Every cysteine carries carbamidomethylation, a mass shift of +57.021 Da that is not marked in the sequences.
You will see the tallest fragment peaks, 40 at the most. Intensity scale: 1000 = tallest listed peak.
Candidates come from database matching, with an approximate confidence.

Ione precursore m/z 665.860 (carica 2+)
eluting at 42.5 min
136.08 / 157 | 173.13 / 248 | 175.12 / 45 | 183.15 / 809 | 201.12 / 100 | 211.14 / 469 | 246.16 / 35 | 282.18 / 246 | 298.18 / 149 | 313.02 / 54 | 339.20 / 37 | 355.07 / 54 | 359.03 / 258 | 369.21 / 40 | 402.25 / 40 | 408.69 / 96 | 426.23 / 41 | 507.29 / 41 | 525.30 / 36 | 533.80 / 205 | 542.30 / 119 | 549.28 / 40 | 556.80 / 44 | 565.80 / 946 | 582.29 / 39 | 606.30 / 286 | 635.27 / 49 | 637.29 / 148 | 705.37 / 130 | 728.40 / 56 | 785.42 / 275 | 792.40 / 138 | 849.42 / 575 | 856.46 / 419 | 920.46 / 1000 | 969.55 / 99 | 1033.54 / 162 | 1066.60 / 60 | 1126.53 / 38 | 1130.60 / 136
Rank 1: SLPIAGSVGM(+15.99)GVAR
ID confidence: confident, 99%
Modified residues: oxidation on M10
Monoisotopic mass: 1329.7075 Da
Matched intensity: 87%
Peak identities:
a2: 173.13
y1: 175.12
int. LP-CO: 183.15
b2: 201.12
int. LP: 211.14
y2: 246.16
int. PIA: 282.18
b3: 298.18
int. PIAG: 339.20
y4: 402.25
int. PIAGS: 426.23
int. PIAGSV: 525.30
y12-CH4SO^2+: 533.80
y6-CH4SO: 542.30
y5: 549.28
y12-H2O^2+: 556.80
y12^2+: 565.80
y6: 606.30
y7: 705.37
y9-CH4SO: 785.42
y8: 792.40
y9: 849.42
y10-CH4SO: 856.46
y10: 920.46
y11-CH4SO: 969.55
y11: 1033.54
y12-CH4SO: 1066.60
y12: 1130.60

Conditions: Species of origin: Homo sapiens. Precursor fragmentation: HCD.